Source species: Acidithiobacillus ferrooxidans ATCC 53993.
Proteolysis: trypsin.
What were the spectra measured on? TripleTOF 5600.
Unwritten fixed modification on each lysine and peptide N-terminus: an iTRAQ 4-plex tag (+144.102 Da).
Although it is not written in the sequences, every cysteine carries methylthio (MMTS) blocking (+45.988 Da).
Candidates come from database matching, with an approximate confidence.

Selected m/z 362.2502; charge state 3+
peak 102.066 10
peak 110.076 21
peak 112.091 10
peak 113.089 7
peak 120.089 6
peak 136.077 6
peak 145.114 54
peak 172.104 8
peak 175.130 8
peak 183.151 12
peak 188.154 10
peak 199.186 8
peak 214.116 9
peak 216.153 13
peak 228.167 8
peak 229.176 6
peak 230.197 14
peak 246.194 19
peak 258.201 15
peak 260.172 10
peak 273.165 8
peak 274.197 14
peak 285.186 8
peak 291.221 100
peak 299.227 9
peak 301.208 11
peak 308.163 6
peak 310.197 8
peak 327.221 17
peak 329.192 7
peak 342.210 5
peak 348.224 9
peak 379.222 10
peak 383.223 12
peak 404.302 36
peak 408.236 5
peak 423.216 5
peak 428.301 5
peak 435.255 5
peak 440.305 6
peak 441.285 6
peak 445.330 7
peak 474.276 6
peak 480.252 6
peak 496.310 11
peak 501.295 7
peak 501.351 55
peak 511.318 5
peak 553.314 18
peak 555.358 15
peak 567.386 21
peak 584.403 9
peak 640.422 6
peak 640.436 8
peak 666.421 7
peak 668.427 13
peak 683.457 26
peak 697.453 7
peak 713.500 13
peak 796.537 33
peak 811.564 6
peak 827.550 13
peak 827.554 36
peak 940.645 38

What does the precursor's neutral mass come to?
In daltons, 1083.729, from (m/z − 1.00728) × 3.

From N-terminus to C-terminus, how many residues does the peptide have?
It contains 7 residues.

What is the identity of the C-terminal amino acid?
It is lysine (K).

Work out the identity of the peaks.
ion	m/z
y3	501.351
y2	404.302
y6	827.554
a1	230.197
b4	584.403
y5-NH3	697.453
y4-NH3	640.422
b3	428.301

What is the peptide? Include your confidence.
ILGRPIK
Confidence: very strong
Competing matches: none

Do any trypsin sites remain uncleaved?
The peptide contains none.